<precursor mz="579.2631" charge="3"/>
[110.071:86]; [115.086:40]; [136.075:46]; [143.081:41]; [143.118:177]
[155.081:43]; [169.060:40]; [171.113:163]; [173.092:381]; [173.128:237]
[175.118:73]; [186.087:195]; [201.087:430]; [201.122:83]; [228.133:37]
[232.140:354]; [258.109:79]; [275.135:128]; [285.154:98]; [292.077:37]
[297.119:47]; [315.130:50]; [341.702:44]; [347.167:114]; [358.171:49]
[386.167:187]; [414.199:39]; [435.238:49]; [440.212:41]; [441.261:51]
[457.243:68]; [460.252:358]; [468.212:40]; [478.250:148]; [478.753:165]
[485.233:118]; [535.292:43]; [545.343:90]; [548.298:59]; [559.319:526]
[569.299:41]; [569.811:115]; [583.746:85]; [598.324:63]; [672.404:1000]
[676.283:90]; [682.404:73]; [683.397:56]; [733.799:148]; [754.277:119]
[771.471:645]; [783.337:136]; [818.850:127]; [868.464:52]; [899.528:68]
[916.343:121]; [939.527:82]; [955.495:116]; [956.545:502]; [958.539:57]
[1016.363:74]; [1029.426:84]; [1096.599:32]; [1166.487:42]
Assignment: VAVDGQHIC(+45.99)EYYHR
Reliability: 99%
Formula: C75H110N22O22S2
Explained intensity: 15%
Protein: Galectin-9 (Lgals9, P97840)
Precursor neutral mass: 1734.767 Da
Stretches of unproven order: G5-Q6, C9-H13
Labelled peaks: imm. H = 110.071, imm. Y = 136.075, a(2) = 143.118, b(2) = 171.113, y(1) = 175.118, y(8)++ = 583.746, y(10)++ = 676.283, y(11)++ = 733.799, y(12)++ = 783.337, y(13)++ = 818.850, y(6) = 916.343, y(7) = 1029.426, y(8) = 1166.487
Apparently also in the isolation window: AEGQVLVLDGR, charge 2, m/z 578.82; its peaks: b(2) = 201.087, y(2) = 232.140, b(3) = 258.109, y(3) = 347.167, b(4) = 386.167, y(4) = 460.252, b(5) = 485.233, y(5) = 559.319, y(6) = 672.404, y(7) = 771.471, y(8) = 899.528, y(9) = 956.545

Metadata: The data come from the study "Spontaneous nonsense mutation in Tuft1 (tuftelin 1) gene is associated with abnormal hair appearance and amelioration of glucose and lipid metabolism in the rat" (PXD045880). Origin (species): Rattus norvegicus. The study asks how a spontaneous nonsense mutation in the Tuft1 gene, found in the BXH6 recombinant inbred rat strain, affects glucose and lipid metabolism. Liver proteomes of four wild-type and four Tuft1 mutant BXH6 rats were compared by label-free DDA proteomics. Sample conditions: strain: BXH6 recombinant inbred; material: liver; genotype: Tuft1 nonsense mutant. Digestion enzyme: trypsin. Instrument used: Orbitrap Exploris 480. Fragmentation used: HCD.